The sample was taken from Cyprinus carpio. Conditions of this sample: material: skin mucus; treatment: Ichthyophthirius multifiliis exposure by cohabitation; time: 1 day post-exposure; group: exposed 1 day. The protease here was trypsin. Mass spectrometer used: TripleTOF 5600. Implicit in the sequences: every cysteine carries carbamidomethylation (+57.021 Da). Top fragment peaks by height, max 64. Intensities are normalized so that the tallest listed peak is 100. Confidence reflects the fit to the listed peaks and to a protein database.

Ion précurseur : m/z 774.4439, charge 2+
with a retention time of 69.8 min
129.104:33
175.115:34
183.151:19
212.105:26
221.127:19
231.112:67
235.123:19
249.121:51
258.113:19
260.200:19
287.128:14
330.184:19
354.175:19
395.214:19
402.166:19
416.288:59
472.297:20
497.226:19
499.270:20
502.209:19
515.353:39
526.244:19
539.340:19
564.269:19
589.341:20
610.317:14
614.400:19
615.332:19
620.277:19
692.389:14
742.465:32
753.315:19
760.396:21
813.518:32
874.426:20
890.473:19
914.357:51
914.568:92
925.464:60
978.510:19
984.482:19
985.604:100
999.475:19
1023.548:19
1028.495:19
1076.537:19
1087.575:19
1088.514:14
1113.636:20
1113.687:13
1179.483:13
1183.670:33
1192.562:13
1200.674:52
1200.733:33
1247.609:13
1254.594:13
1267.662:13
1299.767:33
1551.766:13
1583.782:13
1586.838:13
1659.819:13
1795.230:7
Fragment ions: 260.200 y2 +LK | 416.288 y4 +GV | 515.353 y5 +V | 813.518 y8 +AQV | 914.568 y9 +T | 985.604 y10 +A | 1200.674 y12 +SQ | 1299.767 y13 +V | 249.121 b2 +FT | 1183.670 y12-NH3 | 692.389 y14-NH3(2+) | 231.112 b2-H2O | 330.184 b3-H2O | 221.127 a2
Putative peptide: FTVSQATAQVVGVLK (0.99)
PTMs: none | Theoretical neutral mass: 1546.8719 Da | Observed mass: 1546.873 Da | Residues whose order the peaks leave open: F1-T2, S4-Q5, A8-V10, G12-V13, L14-K15